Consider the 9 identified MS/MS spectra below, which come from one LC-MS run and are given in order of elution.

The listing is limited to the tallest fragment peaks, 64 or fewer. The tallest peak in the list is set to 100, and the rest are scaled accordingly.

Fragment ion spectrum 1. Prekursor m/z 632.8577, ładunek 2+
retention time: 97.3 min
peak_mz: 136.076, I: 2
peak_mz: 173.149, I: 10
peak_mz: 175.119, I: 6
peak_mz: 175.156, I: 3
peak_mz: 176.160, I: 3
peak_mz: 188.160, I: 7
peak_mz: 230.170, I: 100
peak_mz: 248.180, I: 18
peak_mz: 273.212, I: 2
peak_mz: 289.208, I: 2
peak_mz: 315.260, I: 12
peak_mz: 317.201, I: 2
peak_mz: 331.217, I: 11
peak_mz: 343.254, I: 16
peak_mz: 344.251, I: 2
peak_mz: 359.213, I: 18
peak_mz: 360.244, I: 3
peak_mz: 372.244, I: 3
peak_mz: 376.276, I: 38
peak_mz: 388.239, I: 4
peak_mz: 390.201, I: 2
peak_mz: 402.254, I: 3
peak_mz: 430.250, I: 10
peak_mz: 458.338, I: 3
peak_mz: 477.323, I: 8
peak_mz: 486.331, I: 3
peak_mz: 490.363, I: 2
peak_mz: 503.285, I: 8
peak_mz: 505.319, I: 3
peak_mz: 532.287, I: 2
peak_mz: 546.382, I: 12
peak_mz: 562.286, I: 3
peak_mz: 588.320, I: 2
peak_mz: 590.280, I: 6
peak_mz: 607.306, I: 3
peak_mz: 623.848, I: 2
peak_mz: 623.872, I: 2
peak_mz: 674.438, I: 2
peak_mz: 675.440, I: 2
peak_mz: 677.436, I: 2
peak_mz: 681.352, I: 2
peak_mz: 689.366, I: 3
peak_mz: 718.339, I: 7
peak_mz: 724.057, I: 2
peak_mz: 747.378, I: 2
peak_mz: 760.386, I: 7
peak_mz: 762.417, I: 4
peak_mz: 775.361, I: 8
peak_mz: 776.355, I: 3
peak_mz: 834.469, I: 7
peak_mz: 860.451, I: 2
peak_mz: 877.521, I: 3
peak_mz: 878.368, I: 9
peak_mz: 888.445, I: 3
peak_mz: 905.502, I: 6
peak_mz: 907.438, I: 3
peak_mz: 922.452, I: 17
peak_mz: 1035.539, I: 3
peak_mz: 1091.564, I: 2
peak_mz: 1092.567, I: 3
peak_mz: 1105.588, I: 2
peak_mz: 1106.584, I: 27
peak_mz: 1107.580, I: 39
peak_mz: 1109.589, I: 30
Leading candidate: [TMT6plex]-EAC[Carbamidomethyl]QGLK[TMT6plex] selected as M+1
Confidence: good, 90%
Also possible: -
Peaks accounted for: 230.17 whole tag, 331.22 a1+, 359.21 b1+, 376.28 y1+, 402.25 a2+, 430.25 b2+, 546.38 y3+, 562.29 a3+, 590.28 b3+, 623.85 prec-NH3++, 674.44 y4+, 675.44 y4+ iso1, 718.34 b4+, 775.36 b5+, 834.47 y5+, 860.45 a6+, 888.45 b6+, 905.50 y6+

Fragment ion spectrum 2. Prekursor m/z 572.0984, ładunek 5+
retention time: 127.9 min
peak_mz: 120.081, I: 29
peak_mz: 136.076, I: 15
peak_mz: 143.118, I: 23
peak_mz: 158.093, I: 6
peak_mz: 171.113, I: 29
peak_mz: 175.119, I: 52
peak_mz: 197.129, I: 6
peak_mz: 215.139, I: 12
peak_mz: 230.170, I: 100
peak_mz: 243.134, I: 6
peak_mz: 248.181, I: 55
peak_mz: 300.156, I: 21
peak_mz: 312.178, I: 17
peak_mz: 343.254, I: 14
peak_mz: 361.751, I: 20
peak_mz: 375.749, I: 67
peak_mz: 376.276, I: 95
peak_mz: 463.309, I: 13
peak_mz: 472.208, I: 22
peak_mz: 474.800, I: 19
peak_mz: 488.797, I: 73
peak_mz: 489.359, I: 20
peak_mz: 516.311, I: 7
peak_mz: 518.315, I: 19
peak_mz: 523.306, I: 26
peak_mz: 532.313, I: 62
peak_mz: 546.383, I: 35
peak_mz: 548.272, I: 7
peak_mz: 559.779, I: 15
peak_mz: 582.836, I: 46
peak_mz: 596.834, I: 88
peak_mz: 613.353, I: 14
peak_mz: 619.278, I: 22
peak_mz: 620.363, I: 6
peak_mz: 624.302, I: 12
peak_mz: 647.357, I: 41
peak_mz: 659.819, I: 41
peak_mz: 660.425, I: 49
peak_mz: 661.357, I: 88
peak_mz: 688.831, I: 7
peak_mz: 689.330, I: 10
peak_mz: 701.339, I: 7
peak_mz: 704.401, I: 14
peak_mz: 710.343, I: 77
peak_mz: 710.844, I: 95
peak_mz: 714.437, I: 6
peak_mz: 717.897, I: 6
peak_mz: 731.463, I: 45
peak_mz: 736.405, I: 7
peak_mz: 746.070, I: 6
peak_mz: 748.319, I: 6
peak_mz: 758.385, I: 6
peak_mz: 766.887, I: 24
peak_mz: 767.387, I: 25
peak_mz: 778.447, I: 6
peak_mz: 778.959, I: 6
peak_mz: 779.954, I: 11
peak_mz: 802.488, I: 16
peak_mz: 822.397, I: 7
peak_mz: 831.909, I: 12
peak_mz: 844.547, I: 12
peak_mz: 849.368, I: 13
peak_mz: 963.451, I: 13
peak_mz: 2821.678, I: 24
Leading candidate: [TMT6plex]-YK[TMT6plex]PESEELTAERITEFC[Carbamidomethyl]HR selected as M+3
Confidence: firm, 99%
Also possible: -
Peaks accounted for: 120.08 imm F, 136.08 imm Y, 158.09 y1-NH3+, 175.12 y1+, 197.13 LT-H2O internal, 215.14 LT internal, 230.17 whole tag, 243.13 EL internal, 312.18 y2+, 375.75 b2++, 472.21 y3+, 488.80 b4++, 523.31 b5-H2O++, 532.31 b5++, 559.78 y8++, 596.83 b6++, 619.28 y4+, 624.30 y9++, 659.82 y10++, 661.36 b7++, 701.34 y11-H2O++, 710.34 y11++, 710.84 y11++ iso1, 717.90 b8++, 748.32 y5+, 766.89 y12++, 767.39 y12++ iso1, 822.40 y13-H2O++, 849.37 y6+

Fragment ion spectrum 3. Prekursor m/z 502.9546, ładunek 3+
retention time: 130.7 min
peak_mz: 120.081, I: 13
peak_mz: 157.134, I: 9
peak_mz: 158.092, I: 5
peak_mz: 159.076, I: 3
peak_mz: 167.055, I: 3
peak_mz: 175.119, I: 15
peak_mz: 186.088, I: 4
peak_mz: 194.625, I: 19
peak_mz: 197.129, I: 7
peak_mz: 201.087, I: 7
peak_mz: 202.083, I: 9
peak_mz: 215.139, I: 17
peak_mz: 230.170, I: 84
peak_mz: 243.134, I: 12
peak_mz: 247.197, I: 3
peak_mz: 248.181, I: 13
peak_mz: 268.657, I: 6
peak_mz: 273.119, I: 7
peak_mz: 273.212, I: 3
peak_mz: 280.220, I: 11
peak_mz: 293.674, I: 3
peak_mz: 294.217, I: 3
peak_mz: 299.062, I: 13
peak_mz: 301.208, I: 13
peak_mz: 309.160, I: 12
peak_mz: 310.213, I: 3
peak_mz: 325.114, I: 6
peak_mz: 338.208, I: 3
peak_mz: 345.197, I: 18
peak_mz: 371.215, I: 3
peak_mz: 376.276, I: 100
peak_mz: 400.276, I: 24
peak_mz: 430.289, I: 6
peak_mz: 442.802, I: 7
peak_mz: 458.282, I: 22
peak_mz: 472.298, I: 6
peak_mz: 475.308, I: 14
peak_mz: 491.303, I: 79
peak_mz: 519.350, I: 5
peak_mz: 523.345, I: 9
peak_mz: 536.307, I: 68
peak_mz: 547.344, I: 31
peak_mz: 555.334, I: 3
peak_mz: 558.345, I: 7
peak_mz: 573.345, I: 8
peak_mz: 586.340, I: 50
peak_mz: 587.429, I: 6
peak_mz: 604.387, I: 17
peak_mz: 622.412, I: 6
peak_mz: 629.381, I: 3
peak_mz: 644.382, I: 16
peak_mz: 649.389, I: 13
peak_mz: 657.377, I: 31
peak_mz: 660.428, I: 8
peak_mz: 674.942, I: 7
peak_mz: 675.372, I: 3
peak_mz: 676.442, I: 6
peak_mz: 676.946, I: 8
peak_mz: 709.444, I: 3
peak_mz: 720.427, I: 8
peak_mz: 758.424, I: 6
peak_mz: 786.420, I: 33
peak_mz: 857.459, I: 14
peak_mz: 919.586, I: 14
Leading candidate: [TMT6plex]-DLQAEALC[Carbamidomethyl]K[TMT6plex] selected as M+1
Confidence: firm, 99%
Also possible: -
Peaks accounted for: 230.17 whole tag, 268.66 y2++, 345.20 b1+, 376.28 y1+, 430.29 a2+, 458.28 b2+, 536.31 y2+, 558.35 a3+, 586.34 b3+, 629.38 a4+, 649.39 y3+, 657.38 b4+, 720.43 y4+, 758.42 a5+, 786.42 b5+, 857.46 b6+

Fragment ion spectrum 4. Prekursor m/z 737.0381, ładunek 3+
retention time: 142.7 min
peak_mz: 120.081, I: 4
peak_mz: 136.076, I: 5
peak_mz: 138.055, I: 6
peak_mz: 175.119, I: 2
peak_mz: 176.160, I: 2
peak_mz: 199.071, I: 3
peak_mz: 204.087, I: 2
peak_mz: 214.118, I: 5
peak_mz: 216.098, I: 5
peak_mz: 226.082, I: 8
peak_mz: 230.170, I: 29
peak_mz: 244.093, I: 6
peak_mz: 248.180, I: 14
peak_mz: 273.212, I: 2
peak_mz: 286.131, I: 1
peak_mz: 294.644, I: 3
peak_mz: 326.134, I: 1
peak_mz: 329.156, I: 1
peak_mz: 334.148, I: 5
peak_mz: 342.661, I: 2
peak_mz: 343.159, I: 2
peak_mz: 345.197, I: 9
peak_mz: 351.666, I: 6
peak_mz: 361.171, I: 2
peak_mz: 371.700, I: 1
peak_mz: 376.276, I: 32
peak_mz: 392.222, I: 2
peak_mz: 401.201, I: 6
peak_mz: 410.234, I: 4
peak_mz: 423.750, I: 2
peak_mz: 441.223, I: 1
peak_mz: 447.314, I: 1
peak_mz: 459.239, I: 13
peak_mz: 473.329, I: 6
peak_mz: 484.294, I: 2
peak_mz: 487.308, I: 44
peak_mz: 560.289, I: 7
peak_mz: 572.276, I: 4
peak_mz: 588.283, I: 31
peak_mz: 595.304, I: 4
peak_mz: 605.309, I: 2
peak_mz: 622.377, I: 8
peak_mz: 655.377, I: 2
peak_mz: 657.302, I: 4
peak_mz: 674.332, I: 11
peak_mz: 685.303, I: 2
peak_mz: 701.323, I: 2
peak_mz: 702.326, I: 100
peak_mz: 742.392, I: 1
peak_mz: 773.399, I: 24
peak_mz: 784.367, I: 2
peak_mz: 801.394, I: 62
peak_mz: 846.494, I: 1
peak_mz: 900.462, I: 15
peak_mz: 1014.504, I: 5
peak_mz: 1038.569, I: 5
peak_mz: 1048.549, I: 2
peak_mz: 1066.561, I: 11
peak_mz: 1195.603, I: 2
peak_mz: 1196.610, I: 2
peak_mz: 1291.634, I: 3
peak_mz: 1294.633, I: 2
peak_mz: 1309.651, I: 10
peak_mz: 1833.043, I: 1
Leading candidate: [TMT6plex]-DNENVVNEYSSELE[Dehydrated]K[TMT6plex]
Confidence: good, 85%
Also possible: -
Peaks accounted for: 136.08 imm Y, 214.12 NV internal, 216.10 NE-CO internal, 226.08 NE-H2O internal, 230.17 whole tag, 244.09 NE internal, 343.16 ENV internal, 345.20 b1+, 376.28 y1+, 459.24 b2+, 487.31 y2+, 560.29 a3+, 588.28 b3+, 674.33 a4+, 685.30 b4-NH3+, 702.33 b4+, 773.40 a5+, 784.37 b5-NH3+, 801.39 b5+, 900.46 b6+, 1014.50 b7+, 1048.55 y7-H2O+, 1066.56 y7+, 1195.60 y8+, 1196.61 y8+ iso1, 1291.63 y9-H2O+, 1309.65 y9+

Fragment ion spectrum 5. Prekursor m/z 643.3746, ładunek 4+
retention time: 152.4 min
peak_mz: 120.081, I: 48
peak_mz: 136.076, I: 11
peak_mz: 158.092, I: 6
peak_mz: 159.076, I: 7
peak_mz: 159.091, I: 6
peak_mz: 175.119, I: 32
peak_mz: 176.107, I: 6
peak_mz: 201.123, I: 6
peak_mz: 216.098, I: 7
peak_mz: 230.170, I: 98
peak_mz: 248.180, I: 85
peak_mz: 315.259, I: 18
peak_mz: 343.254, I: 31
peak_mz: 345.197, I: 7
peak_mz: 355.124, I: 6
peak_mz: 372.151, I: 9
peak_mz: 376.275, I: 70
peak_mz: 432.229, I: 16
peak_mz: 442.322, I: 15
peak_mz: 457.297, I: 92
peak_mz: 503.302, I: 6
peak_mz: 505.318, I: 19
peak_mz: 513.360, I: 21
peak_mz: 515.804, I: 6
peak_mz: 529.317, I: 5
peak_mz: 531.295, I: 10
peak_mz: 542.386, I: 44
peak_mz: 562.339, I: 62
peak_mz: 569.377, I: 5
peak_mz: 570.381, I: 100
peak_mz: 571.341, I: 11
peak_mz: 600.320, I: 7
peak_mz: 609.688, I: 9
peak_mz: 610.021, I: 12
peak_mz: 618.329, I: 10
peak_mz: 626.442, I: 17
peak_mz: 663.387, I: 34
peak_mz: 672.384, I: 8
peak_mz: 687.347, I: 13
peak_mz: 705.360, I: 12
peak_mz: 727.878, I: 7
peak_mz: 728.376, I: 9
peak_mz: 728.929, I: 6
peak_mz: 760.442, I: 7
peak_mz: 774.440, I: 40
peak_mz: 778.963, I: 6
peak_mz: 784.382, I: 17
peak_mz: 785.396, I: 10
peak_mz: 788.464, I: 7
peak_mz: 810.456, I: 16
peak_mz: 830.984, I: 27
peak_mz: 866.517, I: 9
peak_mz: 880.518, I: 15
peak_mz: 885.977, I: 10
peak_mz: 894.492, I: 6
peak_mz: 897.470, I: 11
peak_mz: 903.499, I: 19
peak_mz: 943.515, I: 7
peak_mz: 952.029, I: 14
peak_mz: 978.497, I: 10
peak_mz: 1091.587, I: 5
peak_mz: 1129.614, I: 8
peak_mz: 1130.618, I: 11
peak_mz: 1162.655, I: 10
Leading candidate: [TMT6plex]-INIPPPSVNRTEIVFTGEK[TMT6plex] selected as M+1
Confidence: firm, 99%
Also possible: -
Peaks accounted for: 120.08 imm F, 159.08 TG internal, 230.17 whole tag, 315.26 a1+, 343.25 b1+, 376.28 y1+, 457.30 b2+, 505.32 y2+, 542.39 a3+, 562.34 y3+, 570.38 b3+, 663.39 y4+, 774.44 b12++, 810.46 y5+, 830.98 b13++, 880.52 b14++, 894.49 y14-H2O++, 903.50 y14++, 943.52 y15-NH3++, 952.03 y15++

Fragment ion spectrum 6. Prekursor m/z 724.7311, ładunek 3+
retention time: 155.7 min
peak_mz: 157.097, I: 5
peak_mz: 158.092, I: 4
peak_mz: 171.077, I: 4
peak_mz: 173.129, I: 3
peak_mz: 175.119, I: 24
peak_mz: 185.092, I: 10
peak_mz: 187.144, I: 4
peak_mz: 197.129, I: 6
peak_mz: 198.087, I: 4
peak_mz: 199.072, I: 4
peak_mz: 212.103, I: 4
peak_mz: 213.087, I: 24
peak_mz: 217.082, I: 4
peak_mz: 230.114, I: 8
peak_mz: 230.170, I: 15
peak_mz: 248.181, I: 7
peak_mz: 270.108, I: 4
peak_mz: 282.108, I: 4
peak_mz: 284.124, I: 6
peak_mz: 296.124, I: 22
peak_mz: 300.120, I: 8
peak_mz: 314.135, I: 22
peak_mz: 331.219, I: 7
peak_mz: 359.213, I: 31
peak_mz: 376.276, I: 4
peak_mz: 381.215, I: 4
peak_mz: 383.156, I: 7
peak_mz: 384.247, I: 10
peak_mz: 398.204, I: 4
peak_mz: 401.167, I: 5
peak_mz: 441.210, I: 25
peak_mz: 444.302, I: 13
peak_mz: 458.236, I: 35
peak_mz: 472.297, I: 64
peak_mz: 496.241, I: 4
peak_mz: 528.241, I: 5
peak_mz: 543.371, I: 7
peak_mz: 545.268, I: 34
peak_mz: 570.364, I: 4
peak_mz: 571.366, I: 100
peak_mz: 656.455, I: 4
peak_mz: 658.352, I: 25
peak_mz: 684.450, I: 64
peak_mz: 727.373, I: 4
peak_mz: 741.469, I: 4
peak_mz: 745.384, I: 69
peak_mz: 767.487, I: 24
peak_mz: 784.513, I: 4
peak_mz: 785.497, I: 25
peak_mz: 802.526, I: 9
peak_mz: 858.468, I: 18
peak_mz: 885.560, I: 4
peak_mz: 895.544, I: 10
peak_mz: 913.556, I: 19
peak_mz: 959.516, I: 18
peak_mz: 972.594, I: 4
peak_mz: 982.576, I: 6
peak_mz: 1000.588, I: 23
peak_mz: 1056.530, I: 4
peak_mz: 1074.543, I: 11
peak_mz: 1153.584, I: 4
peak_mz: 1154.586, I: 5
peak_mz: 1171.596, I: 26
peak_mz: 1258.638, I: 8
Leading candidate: [TMT6plex]-EIVMTQSPPTLSLSPGER selected as M+1
Confidence: good, 90%
Also possible: -
Peaks accounted for: 157.10 SP-CO internal, 158.09 y1-NH3+, 175.12 y1+, 185.09 SP internal, 212.10 TQ-H2O internal, 230.11 TQ internal, 230.17 whole tag, 284.12 PGE internal, 331.22 a1+, 359.21 b1+, 441.21 y4-NH3+, 444.30 a2+, 458.24 y4+, 472.30 b2+, 528.24 y5-NH3+, 543.37 a3+, 545.27 y5+, 571.37 b3+, 658.35 y6+, 727.37 y7-H2O+, 745.38 y7+, 858.47 y8+, 959.52 y9+

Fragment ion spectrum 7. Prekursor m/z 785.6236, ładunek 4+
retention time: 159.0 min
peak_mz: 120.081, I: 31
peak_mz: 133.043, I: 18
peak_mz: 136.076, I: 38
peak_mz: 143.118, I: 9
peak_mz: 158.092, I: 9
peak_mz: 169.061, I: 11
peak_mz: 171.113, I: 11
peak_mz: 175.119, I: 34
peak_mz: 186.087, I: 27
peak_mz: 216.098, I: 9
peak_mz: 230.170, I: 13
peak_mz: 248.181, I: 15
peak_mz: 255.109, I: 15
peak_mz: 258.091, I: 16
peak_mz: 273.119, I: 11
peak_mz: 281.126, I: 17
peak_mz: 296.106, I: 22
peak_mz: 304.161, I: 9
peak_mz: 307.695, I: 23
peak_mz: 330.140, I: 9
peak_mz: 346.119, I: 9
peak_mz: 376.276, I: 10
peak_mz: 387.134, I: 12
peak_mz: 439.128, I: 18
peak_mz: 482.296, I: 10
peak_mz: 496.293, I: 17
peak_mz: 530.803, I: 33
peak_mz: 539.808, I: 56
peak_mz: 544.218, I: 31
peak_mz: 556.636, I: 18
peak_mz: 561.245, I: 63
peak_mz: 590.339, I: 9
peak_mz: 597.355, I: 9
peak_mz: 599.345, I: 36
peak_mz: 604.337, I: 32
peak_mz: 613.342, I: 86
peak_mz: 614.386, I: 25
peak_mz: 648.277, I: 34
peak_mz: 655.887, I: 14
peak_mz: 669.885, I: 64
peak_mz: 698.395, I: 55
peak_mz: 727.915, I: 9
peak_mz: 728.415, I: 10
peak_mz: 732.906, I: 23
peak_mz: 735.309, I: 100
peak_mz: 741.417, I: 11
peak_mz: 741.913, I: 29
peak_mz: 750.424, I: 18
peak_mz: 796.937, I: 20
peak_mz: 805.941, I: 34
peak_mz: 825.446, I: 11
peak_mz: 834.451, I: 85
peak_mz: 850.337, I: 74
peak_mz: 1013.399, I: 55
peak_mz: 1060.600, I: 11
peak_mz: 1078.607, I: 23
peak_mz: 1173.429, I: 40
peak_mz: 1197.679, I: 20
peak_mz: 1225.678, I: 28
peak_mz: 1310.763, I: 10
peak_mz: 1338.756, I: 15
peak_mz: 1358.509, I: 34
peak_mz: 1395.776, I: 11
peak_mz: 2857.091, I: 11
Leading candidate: [TMT6plex]-RLDLTYSFLGSQGIGQC[Carbamidomethyl]YDSSPC[Carbamidomethyl]ER selected as M+1
Confidence: firm, 98%
Also possible: -
Peaks accounted for: 120.08 imm F, 133.04 imm C(cam), 136.08 imm Y, 143.12 LG-CO internal, 158.09 y1-NH3+, 171.11 LG internal, 175.12 y1+, 186.09 QG internal, 216.10 SQ internal, 230.17 whole tag, 255.11 GSQ-H2O internal, 258.09 PC[Carbamidomethyl] internal, 273.12 GSQ internal, 281.13 y4++, 304.16 y2+, 307.70 b3++, 330.14 GSQG internal, 346.12 GQC[Carbamidomethyl] internal, 387.13 PC[Carbamidomethyl]E internal, 439.13 C[Carbamidomethyl]YD internal, 496.29 b6++, 530.80 b7-H2O++, 539.81 b7++, 544.22 y4-NH3+, 561.25 y4+, 597.36 b3-NH3+, 604.34 b8-H2O++, 613.34 b8++, 614.39 b3+, 648.28 y5+, 669.89 b9++, 698.40 b10++, 732.91 b11-H2O++, 735.31 y6+, 741.91 b11++, 796.94 b12-H2O++, 805.94 b12++, 825.45 b13-H2O++, 834.45 b13++, 850.34 y7+, 1013.40 y8+, 1060.60 b7-H2O+, 1078.61 b7+, 1173.43 y9+, 1197.68 a8+, 1225.68 b8+, 1310.76 a9+, 1338.76 b9+, 1358.51 y11+, 1395.78 b10+

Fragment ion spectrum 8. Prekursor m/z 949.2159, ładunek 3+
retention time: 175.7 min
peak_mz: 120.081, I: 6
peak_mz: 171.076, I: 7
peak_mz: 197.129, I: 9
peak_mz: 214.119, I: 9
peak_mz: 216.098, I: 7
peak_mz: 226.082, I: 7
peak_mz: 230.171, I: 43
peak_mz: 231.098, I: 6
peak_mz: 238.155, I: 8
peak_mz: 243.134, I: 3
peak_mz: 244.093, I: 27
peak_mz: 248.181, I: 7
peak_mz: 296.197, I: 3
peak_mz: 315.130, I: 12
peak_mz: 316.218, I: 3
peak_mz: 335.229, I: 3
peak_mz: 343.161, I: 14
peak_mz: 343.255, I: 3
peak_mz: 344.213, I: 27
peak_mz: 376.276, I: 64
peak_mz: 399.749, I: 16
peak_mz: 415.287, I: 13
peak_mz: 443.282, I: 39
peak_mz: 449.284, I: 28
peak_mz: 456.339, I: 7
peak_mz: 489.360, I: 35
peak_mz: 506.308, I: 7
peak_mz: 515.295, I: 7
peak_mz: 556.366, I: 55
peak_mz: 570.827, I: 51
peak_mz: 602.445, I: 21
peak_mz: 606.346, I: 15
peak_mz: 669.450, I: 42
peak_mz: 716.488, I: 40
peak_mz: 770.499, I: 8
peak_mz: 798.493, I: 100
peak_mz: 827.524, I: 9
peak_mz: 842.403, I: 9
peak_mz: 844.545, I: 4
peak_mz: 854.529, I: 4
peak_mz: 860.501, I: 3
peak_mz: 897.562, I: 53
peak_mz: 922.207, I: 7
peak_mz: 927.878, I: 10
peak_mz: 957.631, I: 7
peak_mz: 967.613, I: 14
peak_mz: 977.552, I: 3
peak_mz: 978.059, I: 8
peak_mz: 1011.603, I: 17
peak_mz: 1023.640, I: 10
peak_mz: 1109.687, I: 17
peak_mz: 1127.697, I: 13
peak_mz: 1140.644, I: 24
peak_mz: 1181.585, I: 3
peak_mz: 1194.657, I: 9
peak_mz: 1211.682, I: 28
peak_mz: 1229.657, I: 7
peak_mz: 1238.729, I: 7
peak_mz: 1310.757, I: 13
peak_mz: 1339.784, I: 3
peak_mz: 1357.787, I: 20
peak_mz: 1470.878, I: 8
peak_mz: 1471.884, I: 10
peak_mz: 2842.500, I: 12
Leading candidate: [TMT6plex]-NVILEVNEAVLTESM[Oxidation]IQNLIK[TMT6plex] selected as M+1
Confidence: good, 90%
Also possible: -
Peaks accounted for: 214.12 VN internal, 216.10 NE-CO internal, 226.08 NE-H2O internal, 230.17 whole tag, 231.10 TE internal, 243.13 LE internal, 244.09 NE internal, 315.13 NEA internal, 316.22 a1+, 343.16 EVN internal, 344.21 b1+, 376.28 y1+, 415.29 a2+, 443.28 b2+, 489.36 y2+, 556.37 b3+, 602.45 y3+, 669.45 b4+, 716.49 y4+, 770.50 a5+, 798.49 b5+, 827.52 y5-NH3+, 844.55 y5+, 897.56 b6+, 957.63 y6+, 1011.60 b7+, 1127.70 y8-CH4SO+, 1140.64 b8+, 1194.66 b9-NH3+, 1211.68 b9+, 1310.76 b10+, 1357.79 y10-CH4SO+, 1470.88 y11-CH4SO+, 1471.88 y11-CH4SO+ iso1

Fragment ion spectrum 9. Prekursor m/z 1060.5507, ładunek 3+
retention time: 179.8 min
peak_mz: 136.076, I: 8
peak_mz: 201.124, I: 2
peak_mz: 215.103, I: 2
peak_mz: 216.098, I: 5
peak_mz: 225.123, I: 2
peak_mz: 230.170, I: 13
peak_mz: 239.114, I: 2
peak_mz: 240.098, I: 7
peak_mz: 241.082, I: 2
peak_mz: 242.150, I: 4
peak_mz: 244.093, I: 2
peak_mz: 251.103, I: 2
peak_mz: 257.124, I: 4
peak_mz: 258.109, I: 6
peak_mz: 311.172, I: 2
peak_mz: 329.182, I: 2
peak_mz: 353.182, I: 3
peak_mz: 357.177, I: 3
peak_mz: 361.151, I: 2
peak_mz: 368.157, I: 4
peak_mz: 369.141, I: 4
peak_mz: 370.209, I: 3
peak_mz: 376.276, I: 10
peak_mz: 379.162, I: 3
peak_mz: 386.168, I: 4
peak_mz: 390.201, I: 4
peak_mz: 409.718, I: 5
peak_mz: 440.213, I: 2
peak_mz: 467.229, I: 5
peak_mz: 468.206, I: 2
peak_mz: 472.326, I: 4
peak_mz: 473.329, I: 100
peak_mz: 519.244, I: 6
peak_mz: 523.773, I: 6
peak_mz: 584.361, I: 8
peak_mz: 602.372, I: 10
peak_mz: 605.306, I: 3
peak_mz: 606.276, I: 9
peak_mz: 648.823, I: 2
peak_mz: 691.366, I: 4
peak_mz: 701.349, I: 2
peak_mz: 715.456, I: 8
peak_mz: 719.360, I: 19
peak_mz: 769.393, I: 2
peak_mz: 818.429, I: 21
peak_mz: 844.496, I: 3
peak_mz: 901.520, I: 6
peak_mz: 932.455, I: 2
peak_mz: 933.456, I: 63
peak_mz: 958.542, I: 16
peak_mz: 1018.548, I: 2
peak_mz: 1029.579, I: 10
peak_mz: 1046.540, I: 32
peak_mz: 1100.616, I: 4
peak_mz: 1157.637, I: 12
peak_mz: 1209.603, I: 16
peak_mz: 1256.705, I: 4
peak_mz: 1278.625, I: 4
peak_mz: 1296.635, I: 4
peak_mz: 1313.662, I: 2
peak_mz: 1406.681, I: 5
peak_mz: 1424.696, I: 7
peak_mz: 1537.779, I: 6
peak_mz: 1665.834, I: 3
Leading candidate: [TMT6plex]-C[Carbamidomethyl]ESLVDIYSQLQQEVGAAGGELEPK[TMT6plex] selected as M+1
Confidence: firm, 99%
Also possible: -
Peaks accounted for: 136.08 imm Y, 201.12 SL internal, 215.10 VD internal, 216.10 SQ internal, 230.17 whole tag, 240.10 QE-H2O internal, 242.15 QL internal, 244.09 GGE internal, 251.10 YS internal, 257.12 QQ internal, 258.11 QE internal, 311.17 SQL-H2O internal, 329.18 SQL internal, 357.18 QEV internal, 361.15 YSQ-H2O internal, 368.16 QQE-H2O internal, 370.21 QLQ internal, 376.28 y1+, 379.16 YSQ internal, 386.17 QQE internal, 390.20 b1+, 473.33 y2+, 519.24 b2+, 584.36 y3-H2O+, 602.37 y3+, 606.28 b3+, 691.37 a4+, 701.35 b4-H2O+, 715.46 y4+, 719.36 b4+, 818.43 b5+, 844.50 y5+, 901.52 y6+, 933.46 b6+, 958.54 y7+, 1018.55 a7+, 1029.58 y8+, 1046.54 b7+, 1100.62 y9+, 1157.64 y10+, 1209.60 b8+, 1256.71 y11+, 1278.63 b9-H2O+, 1296.64 b9+, 1406.68 b10-H2O+, 1424.70 b10+, 1537.78 b11+, 1665.83 b12+

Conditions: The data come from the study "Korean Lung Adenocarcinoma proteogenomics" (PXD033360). The sample under study is from Homo sapiens. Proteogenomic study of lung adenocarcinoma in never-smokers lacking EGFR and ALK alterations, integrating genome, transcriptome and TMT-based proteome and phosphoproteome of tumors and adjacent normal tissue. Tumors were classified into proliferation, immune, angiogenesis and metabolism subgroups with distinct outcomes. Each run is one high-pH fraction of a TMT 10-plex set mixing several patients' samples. The sample: material: lung tissue; clinical group: never-smoker lung adenocarcinoma without EGFR or ALK alteration; extract: tryptic peptides, high-pH reversed-phase fraction, global proteome; fraction: 11. Peptides were generated by digestion with trypsin. Measured on Q Exactive (HCD).